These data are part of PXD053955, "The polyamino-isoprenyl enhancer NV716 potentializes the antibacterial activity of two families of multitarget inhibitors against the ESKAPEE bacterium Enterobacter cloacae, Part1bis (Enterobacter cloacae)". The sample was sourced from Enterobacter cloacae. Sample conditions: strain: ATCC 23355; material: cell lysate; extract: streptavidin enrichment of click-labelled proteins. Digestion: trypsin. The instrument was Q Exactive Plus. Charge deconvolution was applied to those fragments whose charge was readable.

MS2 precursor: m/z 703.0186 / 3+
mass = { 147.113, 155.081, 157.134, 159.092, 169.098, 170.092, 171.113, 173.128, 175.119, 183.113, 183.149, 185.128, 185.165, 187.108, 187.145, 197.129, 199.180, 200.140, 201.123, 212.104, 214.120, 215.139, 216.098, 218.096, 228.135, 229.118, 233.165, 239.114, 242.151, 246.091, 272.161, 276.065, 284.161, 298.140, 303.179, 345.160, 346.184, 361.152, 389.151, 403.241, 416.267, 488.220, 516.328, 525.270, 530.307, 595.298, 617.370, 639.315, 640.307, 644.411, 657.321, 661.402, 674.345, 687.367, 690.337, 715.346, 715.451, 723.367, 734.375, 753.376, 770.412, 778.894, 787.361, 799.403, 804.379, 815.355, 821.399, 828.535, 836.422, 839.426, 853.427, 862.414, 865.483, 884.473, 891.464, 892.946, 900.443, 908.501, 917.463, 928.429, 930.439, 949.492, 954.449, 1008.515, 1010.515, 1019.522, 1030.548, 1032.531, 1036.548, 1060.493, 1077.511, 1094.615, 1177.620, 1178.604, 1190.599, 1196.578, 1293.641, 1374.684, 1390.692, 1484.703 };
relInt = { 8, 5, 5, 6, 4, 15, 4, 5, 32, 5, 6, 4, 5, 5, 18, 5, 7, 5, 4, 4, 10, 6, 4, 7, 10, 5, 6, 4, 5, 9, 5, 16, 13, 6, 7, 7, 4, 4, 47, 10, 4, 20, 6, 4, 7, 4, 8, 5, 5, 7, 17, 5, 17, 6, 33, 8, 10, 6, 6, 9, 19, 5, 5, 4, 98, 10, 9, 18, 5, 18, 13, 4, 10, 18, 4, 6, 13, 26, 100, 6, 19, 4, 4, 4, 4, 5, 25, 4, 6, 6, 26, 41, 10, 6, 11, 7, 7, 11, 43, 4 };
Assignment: (cam)-EKLDNLC(cam)FIINC(cam)NLQR
Confidence in the match: toss-up
Other contenders: EK(cam)LDNLC(cam)FIINC(cam)NLQR (long shot); E(cam)KLDNLC(cam)FIINC(cam)NLQR (long shot)
Precursor neutral mass: 2106.034 Da
Fragment assignments for the first candidate: 175.119 (y1), 298.140 (b2-NH3), 303.179 (y2), 416.267 (y3), 525.270 (b4-H2O), 530.307 (y4), 639.315 (b5-H2O), 657.321 (b5), 690.337 (y5), 753.376 (b6-NH3), 770.412 (b6), 787.361 (y6-NH3), 804.379 (y6), 900.443 (y7-NH3), 917.463 (y7), 930.439 (b7), 1030.548 (y8), 1060.493 (b8-NH3), 1077.511 (b8), 1177.620 (y9), 1190.599 (b9)